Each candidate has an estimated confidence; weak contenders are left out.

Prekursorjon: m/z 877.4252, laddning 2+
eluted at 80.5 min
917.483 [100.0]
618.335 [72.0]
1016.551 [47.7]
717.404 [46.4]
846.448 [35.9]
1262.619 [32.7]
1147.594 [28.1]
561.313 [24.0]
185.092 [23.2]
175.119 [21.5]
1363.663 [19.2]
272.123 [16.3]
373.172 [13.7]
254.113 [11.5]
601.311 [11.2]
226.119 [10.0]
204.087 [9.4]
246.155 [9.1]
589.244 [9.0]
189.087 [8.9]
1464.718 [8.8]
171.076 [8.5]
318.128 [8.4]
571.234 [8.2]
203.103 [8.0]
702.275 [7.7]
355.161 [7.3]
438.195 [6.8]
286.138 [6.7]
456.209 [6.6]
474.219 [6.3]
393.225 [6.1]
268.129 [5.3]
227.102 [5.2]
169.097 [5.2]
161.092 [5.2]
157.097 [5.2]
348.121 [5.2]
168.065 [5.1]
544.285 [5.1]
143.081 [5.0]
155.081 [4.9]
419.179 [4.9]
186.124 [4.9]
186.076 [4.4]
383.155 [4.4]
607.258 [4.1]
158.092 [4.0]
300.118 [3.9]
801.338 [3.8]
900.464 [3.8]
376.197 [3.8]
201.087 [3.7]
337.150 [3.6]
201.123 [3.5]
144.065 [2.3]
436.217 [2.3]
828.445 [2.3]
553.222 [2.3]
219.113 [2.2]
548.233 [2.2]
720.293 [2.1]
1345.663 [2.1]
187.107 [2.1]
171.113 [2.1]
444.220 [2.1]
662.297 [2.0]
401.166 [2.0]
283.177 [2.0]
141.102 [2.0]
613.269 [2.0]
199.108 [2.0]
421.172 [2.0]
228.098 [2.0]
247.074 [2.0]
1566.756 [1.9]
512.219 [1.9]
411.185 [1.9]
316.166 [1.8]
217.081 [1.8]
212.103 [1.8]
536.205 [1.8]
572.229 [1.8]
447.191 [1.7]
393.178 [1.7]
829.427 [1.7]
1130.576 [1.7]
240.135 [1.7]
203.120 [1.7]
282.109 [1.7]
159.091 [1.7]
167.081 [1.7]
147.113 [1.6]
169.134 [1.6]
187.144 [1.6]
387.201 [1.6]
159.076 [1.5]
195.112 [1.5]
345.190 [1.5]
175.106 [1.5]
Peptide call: STTTTDMVAEVGPAFAR
Match confidence: high, 99%
Elemental formula: C74H120N20O27S; Backbone bonds with an ion: 14 of 16; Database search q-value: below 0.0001; Species: Equus caballus; Neutral mass: 1752.836 Da; Residues whose order the peaks leave open: S1-T2, P13-A14
Interpreted peaks: 175.119 is y1; 246.155 is y2; 393.225 is y3; 561.313 is y5; 618.335 is y6; 717.404 is y7; 846.448 is y8; 917.483 is y9; 1016.551 is y10; 1147.594 is y11; 1262.619 is y12; 1363.663 is y13; 1464.718 is y14; 189.087 is b2; 607.258 is b6; 158.092 is y1-NH3; 376.197 is y3-NH3; 544.285 is y5-NH3; 601.311 is y6-NH3; 829.427 is y8-NH3; 900.464 is y9-NH3; 1130.576 is y11-NH3; 1345.663 is y13-H2O; 171.076 is b2-H2O; 272.123 is b3-H2O; 373.172 is b4-H2O; 474.219 is b5-H2O; 589.244 is b6-H2O; 720.293 is b7-H2O; 161.092 is a2; 141.102 is int PA-CO; 155.081 is int GP; 157.097 is int VG; 169.097 is int PA; 171.113 is int VA; 175.106 is int TT-CO; 185.092 is int TT-H2O; 201.087 is int AE; 203.103 is int TT; 217.081 is int TD; 219.113 is int AF; 226.119 is int GPA; 247.074 is int DM; 268.129 is int EVG-H2O; 286.138 is int EVG; 300.118 is int TTD-H2O; 316.166 is int PAF; 318.128 is int TTD; 348.121 is int TDM; 387.201 is int PAFA; 419.179 is int TTTD; 447.191 is int TDMV

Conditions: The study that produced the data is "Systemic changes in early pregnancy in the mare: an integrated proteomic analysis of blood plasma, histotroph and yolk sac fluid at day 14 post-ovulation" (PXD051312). This one is from Equus caballus. Protease: trypsin. These are HCD spectra.